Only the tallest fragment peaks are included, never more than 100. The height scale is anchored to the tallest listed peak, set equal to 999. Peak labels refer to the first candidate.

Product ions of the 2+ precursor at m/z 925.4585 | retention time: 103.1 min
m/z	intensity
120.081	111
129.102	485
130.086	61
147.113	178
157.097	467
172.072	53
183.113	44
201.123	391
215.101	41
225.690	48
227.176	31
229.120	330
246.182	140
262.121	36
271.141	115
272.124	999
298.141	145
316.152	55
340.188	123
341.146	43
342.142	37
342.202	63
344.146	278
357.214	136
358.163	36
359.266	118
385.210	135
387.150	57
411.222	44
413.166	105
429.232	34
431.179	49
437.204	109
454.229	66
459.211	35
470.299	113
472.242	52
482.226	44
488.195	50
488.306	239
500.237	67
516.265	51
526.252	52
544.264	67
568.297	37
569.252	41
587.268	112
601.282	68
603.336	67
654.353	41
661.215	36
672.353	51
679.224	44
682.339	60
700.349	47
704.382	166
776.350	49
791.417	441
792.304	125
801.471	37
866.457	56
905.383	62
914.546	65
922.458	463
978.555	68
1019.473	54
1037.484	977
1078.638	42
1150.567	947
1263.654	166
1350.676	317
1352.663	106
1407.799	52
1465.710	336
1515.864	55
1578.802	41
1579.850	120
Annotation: 147.113 y1 +K | 246.182 y2 +V | 359.266 y3 +L | 488.306 y4 +E | 603.336 y5 +D | 704.382 y6 +T | 791.417 y7 +S | 922.458 y8 +M | 1037.484 y9 +D | 1150.567 y10 +L | 1263.654 y11 +L | 1350.676 y12 +S | 1465.710 y13 +D | 1578.802 y14 +L | 157.097 b2 +GV | 272.124 b3 +D | 385.210 b4 +L | 500.237 b5 +D | 587.268 b6 +S | 700.349 b7 +L | 130.086 y1-NH3 | 470.299 y4-H2O | 1019.473 y9-H2O | 482.226 b5-H2O | 569.252 b6-H2O | 682.339 b7-H2O | 129.102 a2 | 357.214 a4 | 472.242 a5 | 672.353 a7 | 183.113 internal SL-H2O | 201.123 internal SL | 215.101 internal VD | 227.176 internal LL | 229.120 internal DL | 298.141 internal LDS-H2O | 316.152 internal LDS | 342.202 internal LLD | 344.146 internal DLD | 358.163 internal DEL | 429.232 internal LDSL | 431.179 internal DLDS | 459.211 internal TDEL
Match: GVDLDSLLDMSTDELVK (prob. 0.99)
Error: -0.1 ppm | Intensity explained: 80% | Protein: 40S ribosomal protein S15 (LOC101249784, A0A3Q7F5X2) | Residues: 25-41 | Order not fixed by the main ion series: G1-V2

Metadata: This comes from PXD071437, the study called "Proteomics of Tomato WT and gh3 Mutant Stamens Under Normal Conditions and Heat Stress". Material from Solanum lycopersicum was analysed. The protease used was trypsin. Analysis was carried out on Q Exactive.